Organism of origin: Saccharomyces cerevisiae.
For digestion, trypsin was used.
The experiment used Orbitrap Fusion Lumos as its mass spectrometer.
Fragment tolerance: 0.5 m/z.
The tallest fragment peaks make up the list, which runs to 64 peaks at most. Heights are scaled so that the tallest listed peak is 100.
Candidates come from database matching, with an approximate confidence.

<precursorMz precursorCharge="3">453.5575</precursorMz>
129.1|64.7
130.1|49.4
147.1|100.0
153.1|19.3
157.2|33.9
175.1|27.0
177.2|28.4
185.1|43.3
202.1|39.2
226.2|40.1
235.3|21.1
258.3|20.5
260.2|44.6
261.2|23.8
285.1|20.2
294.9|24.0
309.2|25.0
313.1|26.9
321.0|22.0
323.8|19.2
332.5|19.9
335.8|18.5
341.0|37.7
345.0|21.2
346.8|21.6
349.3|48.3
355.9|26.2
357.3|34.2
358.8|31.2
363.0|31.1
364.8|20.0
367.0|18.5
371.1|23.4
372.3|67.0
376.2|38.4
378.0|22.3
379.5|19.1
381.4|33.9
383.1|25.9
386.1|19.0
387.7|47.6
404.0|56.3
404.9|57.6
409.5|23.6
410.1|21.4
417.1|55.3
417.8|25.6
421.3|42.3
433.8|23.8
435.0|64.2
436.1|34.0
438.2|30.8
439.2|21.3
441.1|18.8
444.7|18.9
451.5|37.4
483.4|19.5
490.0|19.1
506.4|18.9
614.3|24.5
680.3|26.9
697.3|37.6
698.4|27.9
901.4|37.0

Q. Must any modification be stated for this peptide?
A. No, there is none to report.

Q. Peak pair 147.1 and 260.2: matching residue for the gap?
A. The spacing comes out at 113.1. That corresponds to leucine or isoleucine (L/I), residue mass 113.1.

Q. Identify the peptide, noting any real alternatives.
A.
#1 SNQQGFGNHEIK	99%

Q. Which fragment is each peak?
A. y1 = 147.1; b2 = 202.1; y2 = 260.2; b3-NH3 = 313.1; y6²⁺ = 349.3; b8²⁺ = 417.1; b4-NH3 = 441.1; y8²⁺ = 451.5; y6 = 697.3; y8 = 901.4

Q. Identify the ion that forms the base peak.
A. mz=147.1; ion=y1; description=the last residue (K), charge 1+